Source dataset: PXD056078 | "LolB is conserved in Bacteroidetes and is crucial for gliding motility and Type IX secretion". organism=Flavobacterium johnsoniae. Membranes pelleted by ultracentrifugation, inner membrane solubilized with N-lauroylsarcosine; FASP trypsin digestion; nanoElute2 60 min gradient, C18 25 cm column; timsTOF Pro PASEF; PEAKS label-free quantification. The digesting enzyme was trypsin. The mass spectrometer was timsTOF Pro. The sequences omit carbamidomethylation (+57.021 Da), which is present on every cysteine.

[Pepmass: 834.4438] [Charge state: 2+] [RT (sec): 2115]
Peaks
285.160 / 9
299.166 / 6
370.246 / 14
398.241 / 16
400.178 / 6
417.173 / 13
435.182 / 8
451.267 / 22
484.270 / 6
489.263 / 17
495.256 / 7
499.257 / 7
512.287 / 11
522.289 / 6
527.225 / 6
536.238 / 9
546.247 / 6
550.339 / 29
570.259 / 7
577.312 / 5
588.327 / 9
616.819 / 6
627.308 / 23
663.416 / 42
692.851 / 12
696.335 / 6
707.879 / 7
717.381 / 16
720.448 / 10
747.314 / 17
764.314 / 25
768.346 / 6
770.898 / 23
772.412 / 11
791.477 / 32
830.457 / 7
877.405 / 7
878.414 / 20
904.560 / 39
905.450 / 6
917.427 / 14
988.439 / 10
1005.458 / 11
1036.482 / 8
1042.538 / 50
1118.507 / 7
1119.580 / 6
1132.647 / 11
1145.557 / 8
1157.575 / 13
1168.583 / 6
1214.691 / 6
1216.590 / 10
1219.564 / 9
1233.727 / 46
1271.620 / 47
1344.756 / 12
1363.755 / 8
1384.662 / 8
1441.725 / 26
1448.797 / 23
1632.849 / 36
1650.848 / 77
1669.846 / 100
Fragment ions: {"y4-18": 417.173, "y4": 435.182, "b4": 451.267, "y5": 536.238, "b5": 550.339, "b6": 663.416, "b7": 720.448, "y7": 764.314, "b8": 791.477, "y8": 877.405, "b9": 904.560, "y10-17": 988.439, "y10": 1005.458, "b11": 1132.647, "b14": 1448.797}
Best hit: HVTIVLGAINNTQSNS
Conf.: 0.99
Alternative assignments: none
Precursor error: +5.5 ppm
Share of listed intensity explained: 27%
Cleavages seen: 9 of 15
From protein: Large ribosomal subunit protein uL22 (rplV, A5FMZ5)
Protein positions: 122-137
Species: Flavobacterium johnsoniae
Precursor neutral mass: 1666.873 Da